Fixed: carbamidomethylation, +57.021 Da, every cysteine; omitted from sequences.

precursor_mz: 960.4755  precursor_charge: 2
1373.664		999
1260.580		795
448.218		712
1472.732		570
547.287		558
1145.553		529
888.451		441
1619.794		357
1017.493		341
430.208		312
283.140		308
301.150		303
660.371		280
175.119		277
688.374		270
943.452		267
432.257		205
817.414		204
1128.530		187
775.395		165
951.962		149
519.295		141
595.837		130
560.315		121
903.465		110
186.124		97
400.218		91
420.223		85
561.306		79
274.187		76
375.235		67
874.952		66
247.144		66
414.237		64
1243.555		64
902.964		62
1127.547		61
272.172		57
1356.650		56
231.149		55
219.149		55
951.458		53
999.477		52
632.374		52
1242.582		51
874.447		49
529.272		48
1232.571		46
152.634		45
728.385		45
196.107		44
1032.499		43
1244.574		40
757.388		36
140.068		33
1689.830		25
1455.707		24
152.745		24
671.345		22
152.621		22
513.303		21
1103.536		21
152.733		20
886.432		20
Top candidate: DGKFVLDQEAEQQGTVR
Reliability: high, 99%
Alternative assignments: none close
Modified residues: none
Chemical formula: C81H130N24O30
Backbone bonds with an ion: 16 of 16
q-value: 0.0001
Stretches of unproven order: none
Peak labels:
1373.664		999 <y12>
1260.580		795 <y11>
448.218		712 <b4>
1472.732		570 <y13>
547.287		558 <b5>
1145.553		529 <y10>
888.451		441 <y8>
1619.794		357 <y14>
1017.493		341 <y9>
430.208		312 <b4-H2O>
283.140		308 <b3-H2O>
301.150		303 <b3>
660.371		280 <b6>
175.119		277 <y1>
688.374		270 <y6>
943.452		267 <n/a>
432.257		205 <y4>
817.414		204 <y7>
1128.530		187 <y10-NH3>
775.395		165 <b7>
951.962		149 <p-NH3 2+>
519.295		141 <a5>
595.837		130 <n/a>
560.315		121 <y5>
903.465		110 <y16 2+ M+1>
186.124		97 <internal-GK>
400.218		91 <n/a>
420.223		85 <a4>
561.306		79 <n/a>
274.187		76 <y2>
375.235		67 <y3>
874.952		66 <y15 2+ M+1>
247.144		66 <internal-FV>
414.237		64 <n/a>
1243.555		64 <y11-NH3>
902.964		62 <y16 2+>
1127.547		61 <y10-H2O>
272.172		57 <n/a>
1356.650		56 <n/a>
231.149		55 <n/a>
219.149		55 <internal-FV-CO>
951.458		53 <n/a>
999.477		52 <y9-H2O>
632.374		52 <a6>
1242.582		51 <n/a>
874.447		49 <y15 2+>
529.272		48 <b5-H2O>
1232.571		46 <b11>
152.634		45 <n/a>
728.385		45 <n/a>
196.107		44 <n/a>
1032.499		43 <b9>
1244.574		40 <n/a>
757.388		36 <b7-H2O>
140.068		33 <n/a>
1689.830		25 <n/a>
1455.707		24 <y13-NH3>
152.745		24 <n/a>
671.345		22 <y6-NH3>
152.621		22 <n/a>
513.303		21 <n/a>
1103.536		21 <b10>
152.733		20 <n/a>
886.432		20 <b8-NH3>

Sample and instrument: organism=Moorella thermoacetica ATCC 39073. Experimental condition: strain: ATCC 39073; material: spores; treatment: sporulation at 55 °C; medium: meat liver agar; extract: total spore protein extract. The proteins underwent trypsin digestion. Fragmentation by HCD; spectra measured on Exactive Plus.